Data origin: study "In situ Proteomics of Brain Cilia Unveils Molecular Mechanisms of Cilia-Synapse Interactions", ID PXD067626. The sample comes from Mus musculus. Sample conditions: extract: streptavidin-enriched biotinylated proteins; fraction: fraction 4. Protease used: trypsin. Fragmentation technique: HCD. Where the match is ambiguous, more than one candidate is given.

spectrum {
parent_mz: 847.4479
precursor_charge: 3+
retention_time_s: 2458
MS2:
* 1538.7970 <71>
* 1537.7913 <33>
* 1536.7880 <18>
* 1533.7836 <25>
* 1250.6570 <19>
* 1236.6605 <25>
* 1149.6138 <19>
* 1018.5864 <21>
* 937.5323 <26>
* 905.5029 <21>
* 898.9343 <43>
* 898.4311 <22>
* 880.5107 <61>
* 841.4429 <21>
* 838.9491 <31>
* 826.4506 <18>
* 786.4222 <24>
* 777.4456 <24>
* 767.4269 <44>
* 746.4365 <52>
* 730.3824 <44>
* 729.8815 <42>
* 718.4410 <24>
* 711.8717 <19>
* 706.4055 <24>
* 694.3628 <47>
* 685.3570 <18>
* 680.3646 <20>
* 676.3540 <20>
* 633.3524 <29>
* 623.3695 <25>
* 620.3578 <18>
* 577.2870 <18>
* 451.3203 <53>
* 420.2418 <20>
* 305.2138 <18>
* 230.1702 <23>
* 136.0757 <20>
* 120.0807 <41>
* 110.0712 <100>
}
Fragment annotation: y1 451.3203, y3 623.3695, y5 841.4429, b1 420.2418, b3 620.3578, b4 767.4269, b5 880.5107, b6 937.5323, b8 1149.6138, b9 1250.6570, b10^2 694.3628, b11^2 729.8815, b12^2 786.4222, y4-64 706.4055, y5-64 777.4456, y6-64 905.5029, y7-64 1018.5864, b10-18^2 685.3570, imm H 110.0712, imm F 120.0807, whole tag 305.2138, b11^2 isotope 730.3824
Match: (+304.21)-DVTFIGPDTHAIQAM(+15.99)GDK(+304.21)
P(correct): 99%
Chemical formula: C99[13C]14H180N24[15N]4O35S; Explained intensity: 59%; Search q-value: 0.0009; Protein match: Propionyl-CoA carboxylase alpha chain, mitochondrial (Pcca, Q91ZA3); Protein positions: 156-173; Species: Mus musculus; Cleavage: one end was not made by the enzyme; Residues whose order the peaks leave open: V2-T3, P7-D8, A14-M15, G16-D17